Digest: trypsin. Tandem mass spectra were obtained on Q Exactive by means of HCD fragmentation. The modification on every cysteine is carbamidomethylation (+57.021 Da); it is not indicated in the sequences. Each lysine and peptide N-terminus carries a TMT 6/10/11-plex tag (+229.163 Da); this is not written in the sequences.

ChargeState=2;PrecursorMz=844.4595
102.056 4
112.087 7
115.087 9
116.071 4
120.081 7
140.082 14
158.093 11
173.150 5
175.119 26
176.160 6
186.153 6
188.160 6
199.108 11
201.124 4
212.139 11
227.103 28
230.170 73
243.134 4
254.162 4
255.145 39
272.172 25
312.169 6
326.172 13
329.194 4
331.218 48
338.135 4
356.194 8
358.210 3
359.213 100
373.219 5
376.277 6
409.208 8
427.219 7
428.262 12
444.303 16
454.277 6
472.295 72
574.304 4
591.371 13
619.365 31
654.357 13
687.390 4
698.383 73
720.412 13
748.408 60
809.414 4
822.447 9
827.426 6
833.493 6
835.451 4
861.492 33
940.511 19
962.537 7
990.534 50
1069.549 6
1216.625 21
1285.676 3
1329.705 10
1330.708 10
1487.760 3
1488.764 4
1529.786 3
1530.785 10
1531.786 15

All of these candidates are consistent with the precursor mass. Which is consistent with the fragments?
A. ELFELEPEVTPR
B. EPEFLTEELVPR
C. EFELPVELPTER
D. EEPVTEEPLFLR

A = ELFELEPEVTPR.

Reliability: 99%
Peak annotations: 359.213: b1 | 230.170: tag ion | 698.383: y6 | 472.295: b2 | 748.408: b4 | 990.534: b6 | 331.218: a1 | 255.145: y2-NH3 | 861.492: b5 | 619.365: b3 | 227.103: internal-EP | 175.119: y1 | 272.172: y2 | 1216.625: b8 | 940.511: y8 | 444.303: a2 | 326.172: internal-PEV | 591.371: a3 | 720.412: a4 | 199.108: internal-TP | 158.093: y1-NH3 | 1330.708: y11 M+1 | 1329.705: y11 | 356.194: y3-NH3 | 427.219: internal-PEVT | 120.081: imm F | 962.537: a6 | 112.087: imm R-NH3 | 827.426: y7 | 1069.549: y9 | 833.493: a5 | 454.277: y4-H2O | 373.219: y3 | 102.056: imm E | 201.124: internal-VT | 809.414: y7-H2O | 254.162: y2-H2O | 835.451: prec-H2O 2+ | 243.134: internal-EL